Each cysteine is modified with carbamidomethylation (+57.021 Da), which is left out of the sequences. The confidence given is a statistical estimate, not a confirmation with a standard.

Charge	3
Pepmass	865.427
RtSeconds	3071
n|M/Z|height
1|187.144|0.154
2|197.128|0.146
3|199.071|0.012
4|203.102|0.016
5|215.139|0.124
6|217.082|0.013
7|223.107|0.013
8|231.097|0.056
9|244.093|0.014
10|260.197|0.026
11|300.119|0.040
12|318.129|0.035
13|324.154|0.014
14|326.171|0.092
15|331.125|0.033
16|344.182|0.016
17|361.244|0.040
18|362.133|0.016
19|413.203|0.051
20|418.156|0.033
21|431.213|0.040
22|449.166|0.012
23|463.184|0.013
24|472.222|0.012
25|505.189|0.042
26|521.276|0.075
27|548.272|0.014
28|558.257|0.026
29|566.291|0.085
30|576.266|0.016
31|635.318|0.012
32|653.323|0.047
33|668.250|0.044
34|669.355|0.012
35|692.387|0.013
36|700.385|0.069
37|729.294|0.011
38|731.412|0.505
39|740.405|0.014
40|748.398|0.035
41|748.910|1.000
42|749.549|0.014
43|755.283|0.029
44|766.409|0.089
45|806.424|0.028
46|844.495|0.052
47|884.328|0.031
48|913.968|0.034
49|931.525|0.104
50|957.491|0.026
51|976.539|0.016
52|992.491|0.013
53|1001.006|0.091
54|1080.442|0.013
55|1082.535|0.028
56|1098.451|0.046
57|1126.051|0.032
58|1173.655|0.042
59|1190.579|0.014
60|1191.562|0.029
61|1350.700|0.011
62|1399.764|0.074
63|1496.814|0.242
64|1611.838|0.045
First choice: LTESYSSSQDPPEK(gg)SIPICTLK
ID confidence: 0.99
Modifications: a diglycine remnant of ubiquitin on K14
Formula: C111H180N28O41S
Calculated mass: 2593.2581 Da
Bonds covered: 16 of 21
Neutral mass: 2593.259 Da
Termini: one end was not made by the enzyme
Order not shown by the fragments: L1-T2, S8-Q9, P12-E13, P17-I18, L21-K22
Peak labels: 748.910 = y12²⁺ | 731.412 = y6 | 1496.814 = y12 | 187.144 = a2 | 197.128 = b2-H2O | 215.139 = b2 | 931.525 = y8 | 326.171 = b3-H2O | 1001.006 = y17²⁺ | 766.409 = int. PPEK(gg)SI | 566.291 = int. PPEK(gg) | 521.276 = y4 | 1399.764 = y11 | 700.385 = y11²⁺ | 231.097 = int. TE | 844.495 = y7 | 413.203 = b4-H2O | 653.323 = int. PPEK(gg)S | 1098.451 = b10 | 1611.838 = y13 | 1173.655 = y9 | 361.244 = y3 | 431.213 = b4 | 300.119 = int. TES-H2O | 318.129 = int. TES | 913.968 = y15²⁺ | 418.156 = int. SSQD | 331.125 = int. SQD | 1126.051 = y19²⁺ | 1082.535 = y18²⁺ | 806.424 = y13²⁺ | 957.491 = y16²⁺ | 260.197 = y2 | 203.102 = int. TE-CO | 344.182 = b3 | 576.266 = b5-H2O | 1190.579 = y20²⁺ | 324.154 = int. PPE | 244.093 = int. QD | 992.491 = y17-NH3²⁺ | 1080.442 = b10-H2O | 217.082 = int. ES | 472.222 = int. PICT | 199.071 = int. ES-H2O | 669.355 = int. PEK(gg)SI

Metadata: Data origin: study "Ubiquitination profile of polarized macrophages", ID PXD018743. Sample organism: Mus musculus. Conditions of this sample: material: macrophages; treatment: vehicle (PBS); extract: K-ε-GG ubiquitin remnant peptide enrichment. The protease used was trypsin. Spectra were recorded on Q Exactive using HCD fragmentation.